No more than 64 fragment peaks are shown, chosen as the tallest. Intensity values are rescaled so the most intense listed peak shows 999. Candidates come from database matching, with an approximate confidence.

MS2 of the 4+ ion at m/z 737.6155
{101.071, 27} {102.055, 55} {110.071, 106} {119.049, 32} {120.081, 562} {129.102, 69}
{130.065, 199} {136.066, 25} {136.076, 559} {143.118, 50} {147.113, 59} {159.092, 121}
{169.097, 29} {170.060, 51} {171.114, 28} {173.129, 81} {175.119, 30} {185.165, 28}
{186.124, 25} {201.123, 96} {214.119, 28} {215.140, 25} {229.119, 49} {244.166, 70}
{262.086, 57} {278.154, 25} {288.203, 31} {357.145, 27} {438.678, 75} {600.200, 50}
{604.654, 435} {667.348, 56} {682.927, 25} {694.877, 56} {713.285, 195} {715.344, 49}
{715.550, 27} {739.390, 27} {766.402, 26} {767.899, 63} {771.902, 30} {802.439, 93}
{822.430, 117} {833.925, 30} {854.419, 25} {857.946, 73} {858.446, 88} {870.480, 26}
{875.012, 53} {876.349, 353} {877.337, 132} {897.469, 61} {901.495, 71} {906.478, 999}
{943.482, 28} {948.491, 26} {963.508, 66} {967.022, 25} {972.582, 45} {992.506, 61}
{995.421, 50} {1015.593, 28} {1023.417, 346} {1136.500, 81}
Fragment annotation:
147.113 y1
278.154 y2
667.348 y5
992.506 y8
771.902 y13^2
822.430 y14^2
857.946 y15^2
906.478 y16^2
604.654 y16^3
600.200 b4
713.285 b5
357.145 b5^2
876.349 b6
438.678 b6^2
1023.417 b7
1136.500 b8
129.102 y1-H2O
897.469 y16-H2O^2
995.421 a7
169.097 internal-PA
173.129 internal-SL-CO
201.123 internal-SL
229.119 internal-LD
102.055 imm(E)
110.071 imm(H)
120.081 imm(F)
136.076 imm(Y)
858.446 y15^2+i
Best hit: [Carbamyl]-VHC[Carbamidomethyl]C[Carbamidomethyl]LYFIPATGHSLRPLDIEFMK, 0.99
Molecular formula: C133H203N35O35S3
Calculated monoisotopic mass: 2946.4343 Da
Error: -0.5 ppm
Matched intensity: 73%
Source protein: Septin-9 (SEPTIN9, Q9UHD8)
Protein positions: 408-431
Protein's organism: Homo sapiens
Neutral mass: 2946.433 Da
Order taken from the database: V1-C4, G12-R16, P17-D19, I20-F22

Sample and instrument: The specimen is from Homo sapiens. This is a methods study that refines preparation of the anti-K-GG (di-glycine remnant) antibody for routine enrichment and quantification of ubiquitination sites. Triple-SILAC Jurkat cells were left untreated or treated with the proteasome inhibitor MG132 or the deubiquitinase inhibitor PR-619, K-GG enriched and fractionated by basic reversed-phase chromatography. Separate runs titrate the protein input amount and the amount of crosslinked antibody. Experimental condition: strain: Jurkat; extract: K-GG peptide immunoprecipitation; method: SILAC triple labelling (light/medium/heavy), basic reversed-phase fractionation; fraction: basic reversed-phase fraction 1. The digest was prepared with trypsin. The experiment used HCD for fragmentation.